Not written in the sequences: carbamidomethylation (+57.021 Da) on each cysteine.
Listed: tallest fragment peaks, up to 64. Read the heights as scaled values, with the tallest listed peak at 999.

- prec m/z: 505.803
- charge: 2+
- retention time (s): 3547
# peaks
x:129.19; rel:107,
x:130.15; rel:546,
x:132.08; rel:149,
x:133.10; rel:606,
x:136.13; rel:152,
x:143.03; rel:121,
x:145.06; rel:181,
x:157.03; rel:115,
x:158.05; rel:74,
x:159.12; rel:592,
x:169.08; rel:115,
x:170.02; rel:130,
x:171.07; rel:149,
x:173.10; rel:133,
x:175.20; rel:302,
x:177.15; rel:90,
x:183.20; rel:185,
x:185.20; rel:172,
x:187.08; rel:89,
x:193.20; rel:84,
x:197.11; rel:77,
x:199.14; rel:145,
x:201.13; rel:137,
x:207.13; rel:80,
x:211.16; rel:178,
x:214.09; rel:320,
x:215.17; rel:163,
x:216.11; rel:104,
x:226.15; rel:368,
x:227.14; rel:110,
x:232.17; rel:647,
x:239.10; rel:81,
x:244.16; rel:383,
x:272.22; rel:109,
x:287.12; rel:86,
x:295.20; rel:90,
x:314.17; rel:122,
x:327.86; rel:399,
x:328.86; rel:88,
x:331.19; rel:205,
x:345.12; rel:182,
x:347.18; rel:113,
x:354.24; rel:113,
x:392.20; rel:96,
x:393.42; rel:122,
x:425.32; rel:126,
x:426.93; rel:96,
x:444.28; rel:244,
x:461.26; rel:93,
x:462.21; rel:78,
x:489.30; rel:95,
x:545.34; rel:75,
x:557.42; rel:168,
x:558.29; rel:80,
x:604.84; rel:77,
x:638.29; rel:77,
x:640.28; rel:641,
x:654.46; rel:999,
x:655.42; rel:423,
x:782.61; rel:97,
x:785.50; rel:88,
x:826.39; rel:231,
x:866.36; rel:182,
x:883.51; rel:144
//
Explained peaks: y1 175.20 | y2 232.17 | y3 331.19 | y4 444.28 | y5 557.42 | y6 654.46 | y6^2+ 327.86 | b2 244.16 | y2-H2O 214.09 | y3-NH3 314.17 | b2-H2O 226.15 | y5 M+1 558.29 | y6 M+1 655.42
Sequence: ENLPLIVGR
Est. probability: 0.99
Modifications: none | Formula: C45H79N13O13 | Matched intensity: 37% | Bond coverage: 7 of 8 | Protein: Polyprenol monophosphomannose synthase (ppm1, A0QZ12)

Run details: The origin of the sample is Mycolicibacterium smegmatis. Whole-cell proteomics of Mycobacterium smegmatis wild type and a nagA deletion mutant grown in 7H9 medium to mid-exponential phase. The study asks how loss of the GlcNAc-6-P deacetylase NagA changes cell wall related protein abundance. Peptides were produced with trypsin as the protease. The instrument was Orbitrap Fusion. Expect fragment mass errors of up to 0.5 m/z.